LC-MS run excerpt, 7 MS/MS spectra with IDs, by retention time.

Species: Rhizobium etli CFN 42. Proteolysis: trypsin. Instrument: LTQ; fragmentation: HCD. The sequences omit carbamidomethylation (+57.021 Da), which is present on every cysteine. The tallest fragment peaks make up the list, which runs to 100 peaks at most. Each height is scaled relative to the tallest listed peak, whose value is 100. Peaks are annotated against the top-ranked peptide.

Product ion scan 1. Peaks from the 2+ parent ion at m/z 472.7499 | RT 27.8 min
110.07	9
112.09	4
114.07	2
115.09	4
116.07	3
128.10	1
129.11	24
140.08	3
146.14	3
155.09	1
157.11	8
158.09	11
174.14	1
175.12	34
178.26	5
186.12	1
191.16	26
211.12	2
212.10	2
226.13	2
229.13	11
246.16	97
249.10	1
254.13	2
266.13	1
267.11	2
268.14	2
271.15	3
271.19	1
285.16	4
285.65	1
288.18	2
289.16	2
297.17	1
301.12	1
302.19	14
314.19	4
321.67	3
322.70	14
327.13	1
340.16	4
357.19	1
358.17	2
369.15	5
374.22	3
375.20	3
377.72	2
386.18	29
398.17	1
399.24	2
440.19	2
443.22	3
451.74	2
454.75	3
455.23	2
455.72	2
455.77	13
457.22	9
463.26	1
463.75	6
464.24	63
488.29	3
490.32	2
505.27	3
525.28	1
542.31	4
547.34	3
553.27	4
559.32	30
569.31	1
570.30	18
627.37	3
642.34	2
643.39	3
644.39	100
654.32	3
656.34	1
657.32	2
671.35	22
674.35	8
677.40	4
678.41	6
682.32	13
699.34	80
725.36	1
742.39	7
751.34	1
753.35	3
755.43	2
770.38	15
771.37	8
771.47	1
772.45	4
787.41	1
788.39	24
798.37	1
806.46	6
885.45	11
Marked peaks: y1 175.12, y2 246.16, y3 375.20, y4 488.29, y5 559.32, y6 674.35, y7 788.39, b2 271.15, b3 386.18, b4 457.22, b5 570.30, b5(2+) 285.65, b6 699.34, b7 770.38, y1-H2O 157.11, y1-NH3 158.09, y2-NH3 229.13, y3-H2O 357.19, y3-NH3 358.17, y6-H2O 656.34, y6-NH3 657.32, b2-NH3 254.13, b3-NH3 369.15, b4-NH3 440.19, b5-NH3 553.27, b6-NH3 682.32, b7-NH3 753.35, a5 542.31, a6 671.35, a7 742.39, parent-H2O(2+) 463.75, parent-NH3(2+) 464.24, NDA internal 301.12, R-NH3 immonium 112.09
Sequence: RNDALEAR
Reliability: very strong, 99%
Bond coverage: 7 of 7

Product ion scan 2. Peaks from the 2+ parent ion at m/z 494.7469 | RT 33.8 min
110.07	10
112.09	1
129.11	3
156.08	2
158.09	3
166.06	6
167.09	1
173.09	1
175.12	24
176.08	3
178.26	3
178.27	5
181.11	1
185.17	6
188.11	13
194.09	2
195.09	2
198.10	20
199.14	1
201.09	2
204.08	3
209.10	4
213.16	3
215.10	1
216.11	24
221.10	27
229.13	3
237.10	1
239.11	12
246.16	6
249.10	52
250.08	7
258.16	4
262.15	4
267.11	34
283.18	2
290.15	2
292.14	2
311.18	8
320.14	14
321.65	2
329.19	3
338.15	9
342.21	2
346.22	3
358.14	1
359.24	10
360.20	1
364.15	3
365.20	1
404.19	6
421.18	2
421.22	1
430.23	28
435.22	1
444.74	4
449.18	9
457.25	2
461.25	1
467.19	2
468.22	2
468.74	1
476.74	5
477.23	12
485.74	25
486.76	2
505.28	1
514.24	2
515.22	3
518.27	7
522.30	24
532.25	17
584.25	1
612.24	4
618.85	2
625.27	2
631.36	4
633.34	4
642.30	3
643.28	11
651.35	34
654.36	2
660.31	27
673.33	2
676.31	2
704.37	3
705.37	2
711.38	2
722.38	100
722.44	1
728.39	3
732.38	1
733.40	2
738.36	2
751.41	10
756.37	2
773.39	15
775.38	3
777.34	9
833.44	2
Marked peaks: y1 175.12, y2 246.16, y3 359.24, y4 522.30, y5 651.35, y6 722.38, y7(2+) 430.23, b2 267.11, b3 338.15, b4 467.19, y1-NH3 158.09, y2-NH3 229.13, y3-NH3 342.21, y4-NH3 505.28, y5-H2O 633.34, y6-H2O 704.37, y6-NH3 705.37, y7-H2O(2+) 421.22, b2-H2O 249.10, b3-H2O 320.14, b4-H2O 449.18, b5-H2O 612.24, a2 239.11, parent-H2O(2+) 485.74, AE-CO internal 173.09, HA-CO internal 181.11, AE internal 201.09, HA internal 209.10, AEY internal 364.15, H immonium 110.07, R-NH3 immonium 112.09
Sequence: EHAEYLAR
Reliability: very strong, 99%
Bond coverage: 7 of 7

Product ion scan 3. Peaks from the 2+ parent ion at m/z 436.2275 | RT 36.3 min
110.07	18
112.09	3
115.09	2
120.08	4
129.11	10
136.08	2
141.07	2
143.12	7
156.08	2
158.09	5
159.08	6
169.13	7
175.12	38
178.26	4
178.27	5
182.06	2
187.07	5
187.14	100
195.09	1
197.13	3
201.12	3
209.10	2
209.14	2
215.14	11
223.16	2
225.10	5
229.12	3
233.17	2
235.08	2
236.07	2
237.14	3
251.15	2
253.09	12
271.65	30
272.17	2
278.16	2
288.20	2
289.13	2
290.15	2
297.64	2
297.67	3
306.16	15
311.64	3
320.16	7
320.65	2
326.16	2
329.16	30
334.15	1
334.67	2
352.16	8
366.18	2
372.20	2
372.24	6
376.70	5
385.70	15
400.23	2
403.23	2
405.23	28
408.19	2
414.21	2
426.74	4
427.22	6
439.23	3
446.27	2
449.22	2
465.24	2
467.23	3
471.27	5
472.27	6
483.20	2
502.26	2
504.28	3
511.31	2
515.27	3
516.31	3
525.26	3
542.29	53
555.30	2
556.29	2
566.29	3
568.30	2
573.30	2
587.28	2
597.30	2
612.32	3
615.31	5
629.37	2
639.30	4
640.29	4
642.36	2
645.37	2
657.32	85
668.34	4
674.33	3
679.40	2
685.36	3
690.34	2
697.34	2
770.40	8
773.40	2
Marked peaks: y1 175.12, y2 306.16, y3 405.23, y4 542.29, y4(2+) 271.65, y5 657.32, y5(2+) 329.16, y6 770.40, y6(2+) 385.70, b2 215.14, b4 467.23, b5 566.29, b6 697.34, y1-NH3 158.09, y2-NH3 289.13, y4-NH3 525.26, y5-H2O 639.30, y5-NH3 640.29, y5-H2O(2+) 320.16, y5-NH3(2+) 320.65, y6-H2O(2+) 376.70, b2-H2O 197.13, b4-H2O 449.22, a2 187.14, a4 439.23, parent-H2O(2+) 427.22, LD-CO internal 201.12, HV-CO internal 209.14, DH-CO internal 225.10, LD internal 229.12, HV internal 237.14, DH internal 253.09, DHV internal 352.16, LDH internal 366.18, DHVM internal 483.20, H immonium 110.07, R-NH3 immonium 112.09
Sequence: TLDHVMR
Reliability: very strong, 99%
Bond coverage: 6 of 6

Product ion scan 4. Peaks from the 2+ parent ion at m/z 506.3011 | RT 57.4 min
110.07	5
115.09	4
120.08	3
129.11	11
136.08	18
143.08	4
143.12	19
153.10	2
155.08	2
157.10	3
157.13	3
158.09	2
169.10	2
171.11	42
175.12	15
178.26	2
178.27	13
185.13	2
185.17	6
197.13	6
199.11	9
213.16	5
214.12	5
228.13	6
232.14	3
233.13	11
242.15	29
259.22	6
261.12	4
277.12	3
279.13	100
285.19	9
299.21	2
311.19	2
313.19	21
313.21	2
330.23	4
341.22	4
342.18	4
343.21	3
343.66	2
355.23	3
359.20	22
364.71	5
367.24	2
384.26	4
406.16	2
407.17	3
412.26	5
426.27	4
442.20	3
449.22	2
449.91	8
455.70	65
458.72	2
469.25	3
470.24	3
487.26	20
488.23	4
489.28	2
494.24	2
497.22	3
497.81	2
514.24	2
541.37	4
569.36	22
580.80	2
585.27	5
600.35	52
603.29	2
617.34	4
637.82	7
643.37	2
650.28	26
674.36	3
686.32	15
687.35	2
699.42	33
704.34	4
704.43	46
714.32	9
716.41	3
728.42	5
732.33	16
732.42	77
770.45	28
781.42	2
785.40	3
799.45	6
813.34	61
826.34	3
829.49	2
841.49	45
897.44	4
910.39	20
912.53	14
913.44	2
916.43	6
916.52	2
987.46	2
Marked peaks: y1 175.12, y3 359.20, y4 487.26, y5 600.35, y6 699.42, y7 770.45, y8 841.49, y9 912.53, b2 171.11, b3 242.15, b4 313.19, b5 412.26, y1-NH3 158.09, y3-NH3 342.18, y4-H2O 469.25, b2-H2O 153.10, a2 143.12, a4 285.19, a5 384.26, AAA internal 214.12, VLQ internal 341.22, AAVL internal 355.23
Sequence: VAAAVLQPSR
Reliability: very strong, 99%
Bond coverage: 8 of 9

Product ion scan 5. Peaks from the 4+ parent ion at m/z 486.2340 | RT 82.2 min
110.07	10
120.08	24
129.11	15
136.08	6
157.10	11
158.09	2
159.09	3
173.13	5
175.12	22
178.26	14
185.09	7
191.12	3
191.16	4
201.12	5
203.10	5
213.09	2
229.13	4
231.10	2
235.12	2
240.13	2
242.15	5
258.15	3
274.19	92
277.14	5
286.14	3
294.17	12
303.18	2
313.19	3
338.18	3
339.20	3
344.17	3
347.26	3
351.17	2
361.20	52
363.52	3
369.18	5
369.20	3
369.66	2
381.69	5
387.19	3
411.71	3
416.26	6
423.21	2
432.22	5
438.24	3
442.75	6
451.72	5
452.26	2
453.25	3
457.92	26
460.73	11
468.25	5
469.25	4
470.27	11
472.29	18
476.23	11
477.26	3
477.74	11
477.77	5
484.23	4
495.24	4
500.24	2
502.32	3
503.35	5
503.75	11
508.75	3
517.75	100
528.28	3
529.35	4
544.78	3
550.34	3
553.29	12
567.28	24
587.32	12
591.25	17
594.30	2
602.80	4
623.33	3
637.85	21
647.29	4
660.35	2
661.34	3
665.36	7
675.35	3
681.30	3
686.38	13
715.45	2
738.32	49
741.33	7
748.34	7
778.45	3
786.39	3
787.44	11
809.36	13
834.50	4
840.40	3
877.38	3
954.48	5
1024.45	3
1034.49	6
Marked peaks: y1 175.12, y2 361.20, y3 476.23, y4 591.25, y5 738.32, y5(2+) 369.66, y6 809.36, b2 294.17, b4 528.28, b5 675.35, b5(2+) 338.18, b6(2+) 381.69, b7(2+) 432.22, b8(2+) 460.73, b9 1034.49, b9(2+) 517.75, b10(2+) 567.28, b11(2+) 602.80, y1-NH3 158.09, y2-NH3 344.17, b2-NH3 277.14, b7-H2O(2+) 423.21, b8-H2O(2+) 451.72, b9-H2O(2+) 508.75, PH internal 235.12, H immonium 110.07, F immonium 120.08, W immonium 159.09
Sequence: HRPHFSTGNVAFDDWR
Reliability: very strong, 99%
Bond coverage: 13 of 15

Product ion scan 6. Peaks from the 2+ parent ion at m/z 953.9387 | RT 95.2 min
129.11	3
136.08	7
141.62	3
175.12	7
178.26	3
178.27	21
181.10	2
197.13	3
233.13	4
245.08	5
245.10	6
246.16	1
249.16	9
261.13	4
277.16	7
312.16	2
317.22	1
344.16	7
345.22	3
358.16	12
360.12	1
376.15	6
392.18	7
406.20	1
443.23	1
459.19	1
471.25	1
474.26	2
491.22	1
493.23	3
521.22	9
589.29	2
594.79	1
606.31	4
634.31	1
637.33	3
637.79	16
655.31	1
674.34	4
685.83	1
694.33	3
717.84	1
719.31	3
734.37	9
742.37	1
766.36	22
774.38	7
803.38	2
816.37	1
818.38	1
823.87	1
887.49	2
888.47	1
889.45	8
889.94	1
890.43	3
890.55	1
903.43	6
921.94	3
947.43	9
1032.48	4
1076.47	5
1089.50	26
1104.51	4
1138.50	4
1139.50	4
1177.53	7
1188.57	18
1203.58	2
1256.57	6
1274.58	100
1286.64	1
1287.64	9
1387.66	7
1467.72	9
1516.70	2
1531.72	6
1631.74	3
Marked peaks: y1 175.12, y2 246.16, y3 345.22, y4 474.26, y5 637.33, y6 774.38, y7 903.43, y8 1032.48, y9 1089.50, y10 1188.57, y10(2+) 594.79, y11 1287.64, y12(2+) 717.84, y13 1531.72, y13(2+) 766.36, y14(2+) 823.87, b2 261.13, b3 376.15, b6 719.31, b7 818.38, y13-CH4SO 1467.72, y13-CH4SO(2+) 734.37, b2-CH4SO 197.13, b3-CH4SO 312.16, b6-CH4SO 655.31, a2 233.13, parent-CH4SO(2+) 921.94, PM[Oxidation]V internal 344.16, DPM[Oxidation] internal 360.12, YEV internal 392.18, PM[Oxidation]VV internal 443.23, DPM[Oxidation]V internal 459.19, Y immonium 136.08
Sequence: M[Oxidation]LDPM[Oxidation]VVGEEHYEVAR
Reliability: very strong, 99%
Bond coverage: 14 of 15

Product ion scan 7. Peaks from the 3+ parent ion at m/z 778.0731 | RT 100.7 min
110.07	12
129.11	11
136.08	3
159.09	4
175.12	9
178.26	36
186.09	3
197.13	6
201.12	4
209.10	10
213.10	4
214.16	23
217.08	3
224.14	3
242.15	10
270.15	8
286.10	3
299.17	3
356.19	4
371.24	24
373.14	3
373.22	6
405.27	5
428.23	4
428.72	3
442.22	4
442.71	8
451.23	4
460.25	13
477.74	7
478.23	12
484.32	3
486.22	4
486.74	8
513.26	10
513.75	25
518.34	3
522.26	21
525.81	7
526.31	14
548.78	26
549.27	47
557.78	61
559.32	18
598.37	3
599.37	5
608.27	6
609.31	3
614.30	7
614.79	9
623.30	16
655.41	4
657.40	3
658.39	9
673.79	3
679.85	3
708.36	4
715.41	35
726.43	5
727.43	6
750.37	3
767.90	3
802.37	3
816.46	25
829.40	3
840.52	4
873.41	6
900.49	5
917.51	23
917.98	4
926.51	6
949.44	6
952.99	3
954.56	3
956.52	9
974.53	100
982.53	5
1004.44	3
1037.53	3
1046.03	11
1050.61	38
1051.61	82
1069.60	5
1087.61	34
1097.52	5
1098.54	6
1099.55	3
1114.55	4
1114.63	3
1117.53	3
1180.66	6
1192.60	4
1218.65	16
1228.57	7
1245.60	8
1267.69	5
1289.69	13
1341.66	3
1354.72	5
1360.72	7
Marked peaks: y1 175.12, y3 373.22, y4 460.25, y5 559.32, y6 658.39, y7 715.41, y8 816.46, y9 917.51, y10 974.53, y11 1087.61, y12 1218.65, y13 1289.69, y14 1360.72, y20(2+) 952.99, y21(2+) 1046.03, b2 242.15, b3 428.23, b8(2+) 451.23, b9(2+) 486.74, b10(2+) 522.26, b11 1114.55, b11(2+) 557.78, b12 1245.60, b12(2+) 623.30, b13(2+) 679.85, b14(2+) 708.36, y3-NH3 356.19, y10-H2O 956.52, y11-H2O 1069.60, y21-NH3(2+) 1037.53, b2-H2O 224.14, b8-H2O(2+) 442.22, b8-NH3(2+) 442.71, b9-H2O(2+) 477.74, b9-NH3(2+) 478.23, b10-H2O(2+) 513.26, b10-NH3(2+) 513.75, b11-NH3 1097.52, b11-H2O(2+) 548.78, b11-NH3(2+) 549.27, b12-NH3 1228.57, b12-H2O(2+) 614.30, b12-NH3(2+) 614.79, b13-NH3 1341.66, b17-NH3(2+) 829.40, a2 214.16, AH internal 209.10, H immonium 110.07, W immonium 159.09, b11-NH3+i 1098.54
Sequence: QIWAHAGHAAAMIGTTGVVSPTR
Reliability: very strong, 99%
Bond coverage: 16 of 22